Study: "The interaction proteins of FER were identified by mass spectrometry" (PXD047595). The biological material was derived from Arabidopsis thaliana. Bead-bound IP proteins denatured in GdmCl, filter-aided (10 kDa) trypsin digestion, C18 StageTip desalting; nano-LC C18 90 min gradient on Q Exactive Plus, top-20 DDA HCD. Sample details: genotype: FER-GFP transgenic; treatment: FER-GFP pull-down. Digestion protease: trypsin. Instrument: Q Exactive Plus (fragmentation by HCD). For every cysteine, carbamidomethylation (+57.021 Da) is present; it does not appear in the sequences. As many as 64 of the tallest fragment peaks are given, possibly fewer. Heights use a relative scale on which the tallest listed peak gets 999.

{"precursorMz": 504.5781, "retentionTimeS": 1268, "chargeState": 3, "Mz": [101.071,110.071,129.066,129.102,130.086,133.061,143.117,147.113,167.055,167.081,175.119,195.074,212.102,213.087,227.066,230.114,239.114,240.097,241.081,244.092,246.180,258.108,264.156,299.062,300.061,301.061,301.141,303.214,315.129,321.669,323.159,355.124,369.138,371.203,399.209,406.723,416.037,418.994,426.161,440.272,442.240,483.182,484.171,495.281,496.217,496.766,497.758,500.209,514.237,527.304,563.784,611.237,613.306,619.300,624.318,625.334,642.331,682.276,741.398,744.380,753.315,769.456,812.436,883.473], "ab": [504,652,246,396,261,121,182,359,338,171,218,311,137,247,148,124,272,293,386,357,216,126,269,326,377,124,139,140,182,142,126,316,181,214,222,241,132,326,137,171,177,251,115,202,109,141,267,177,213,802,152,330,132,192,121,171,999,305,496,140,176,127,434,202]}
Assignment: QEQDQAAVDSHRK (confident, 99%)
Calculated mass: 1510.7124 Da
Error: +0.0 ppm
Backbone bonds with an ion: 10 of 12
Protein's organism: Arabidopsis thaliana
Residues whose order the peaks leave open: Q1-E2, D4-Q5
Explained peaks:
642.331 y5
527.304 y4
110.071 imm(H)
101.071 a1
741.398 y6
812.436 y7
129.102 y1-H2O
241.081 b2-NH3
147.113 y1
244.092 QD internal
611.237 b5-H2O
682.276 b6-H2O
240.097 b2-H2O
264.156 y4^2
497.758 y9-NH3^2
130.086 y1-NH3
483.182 b4-H2O
406.723 y7^2
371.203 y6^2
883.473 y8
619.300 y11-NH3^2
315.129 DQA internal
369.138 b3-NH3
442.240 y8^2
753.315 b7-H2O
440.272 y3
563.784 y10^2
321.669 y5^2
303.214 y2
258.108 b2
230.114 a2
624.318 y5-H2O
484.171 b4-NH3